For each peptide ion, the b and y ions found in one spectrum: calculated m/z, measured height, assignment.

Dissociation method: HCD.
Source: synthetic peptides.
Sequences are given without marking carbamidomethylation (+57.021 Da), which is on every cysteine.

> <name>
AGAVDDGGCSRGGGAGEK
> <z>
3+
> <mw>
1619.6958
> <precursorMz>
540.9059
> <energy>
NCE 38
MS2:
- x=129.066 | intensity=8 | id=b2
- x=147.113 | intensity=34 | id=y1
- x=200.103 | intensity=34 | id=b3
- x=276.155 | intensity=5 | id=y2
- x=333.177 | intensity=14 | id=y3
- x=404.214 | intensity=5 | id=y4
- x=518.235 | intensity=9 | id=y11 2+
- x=546.746 | intensity=78 | id=y12 2+
- x=575.278 | intensity=10 | id=y7
- x=604.260 | intensity=52 | id=y13 2+
- x=661.773 | intensity=100 | id=y14 2+
- x=775.337 | intensity=8 | id=y17 2+
- x=978.442 | intensity=7 | id=y10

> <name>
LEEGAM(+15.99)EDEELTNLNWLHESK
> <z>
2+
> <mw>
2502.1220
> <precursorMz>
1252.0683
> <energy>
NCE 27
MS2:
- x=234.145 | intensity=16 | id=y2
- x=243.134 | intensity=19 | id=b2
- x=363.187 | intensity=36 | id=y3
- x=429.198 | intensity=5 | id=b4
- x=500.235 | intensity=98 | id=b5
- x=500.246 | intensity=98 | id=y4
- x=613.330 | intensity=60 | id=y5
- x=647.271 | intensity=23 | id=b6
- x=776.313 | intensity=23 | id=b7
- x=799.410 | intensity=52 | id=y6
- x=891.340 | intensity=31 | id=b8
- x=913.453 | intensity=61 | id=y7
- x=1002.454 | intensity=29 | id=y16 2+
- x=1020.383 | intensity=14 | id=b9
- x=1026.537 | intensity=38 | id=y8
- x=1037.973 | intensity=9 | id=y17 2+
- x=1066.484 | intensity=53 | id=y18 2+
- x=1131.005 | intensity=58 | id=y19 2+
- x=1135.500 | intensity=14 | id=b19 2+
- x=1140.580 | intensity=56 | id=y9
- x=1149.425 | intensity=28 | id=b10
- x=1179.016 | intensity=13 | id=b20 2+
- x=1195.526 | intensity=13 | id=y20 2+
- x=1241.627 | intensity=100 | id=y10
- x=1262.509 | intensity=21 | id=b11
- x=1354.711 | intensity=44 | id=y11
- x=1363.557 | intensity=10 | id=b12
- x=1483.754 | intensity=31 | id=y12
- x=1590.684 | intensity=15 | id=b14
- x=1612.797 | intensity=28 | id=y13
- x=1727.823 | intensity=25 | id=y14
- x=1856.866 | intensity=21 | id=y15

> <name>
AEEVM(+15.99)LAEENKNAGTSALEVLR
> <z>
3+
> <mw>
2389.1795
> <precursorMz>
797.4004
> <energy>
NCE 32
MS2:
- x=175.119 | intensity=28 | id=y1
- x=201.087 | intensity=100 | id=b2
- x=288.203 | intensity=8 | id=y2
- x=330.130 | intensity=76 | id=b3
- x=387.271 | intensity=20 | id=y3
- x=429.198 | intensity=21 | id=b4
- x=516.314 | intensity=20 | id=y4
- x=576.233 | intensity=17 | id=b5
- x=629.398 | intensity=26 | id=y5
- x=629.859 | intensity=13 | id=y12 2+
- x=686.881 | intensity=13 | id=y13 2+
- x=689.317 | intensity=16 | id=b6
- x=700.435 | intensity=27 | id=y6
- x=751.402 | intensity=11 | id=y14 2+
- x=760.355 | intensity=12 | id=b7
- x=787.467 | intensity=50 | id=y7
- x=815.923 | intensity=18 | id=y15 2+
- x=851.442 | intensity=51 | id=y16 2+
- x=888.515 | intensity=22 | id=y8
- x=907.984 | intensity=38 | id=y17 2+
- x=945.536 | intensity=86 | id=y9
- x=981.502 | intensity=30 | id=y18 2+
- x=1016.573 | intensity=53 | id=y10
- x=1031.036 | intensity=14 | id=y19 2+
- x=1095.557 | intensity=9 | id=y20 2+
- x=1130.616 | intensity=44 | id=y11
- x=1258.711 | intensity=10 | id=y12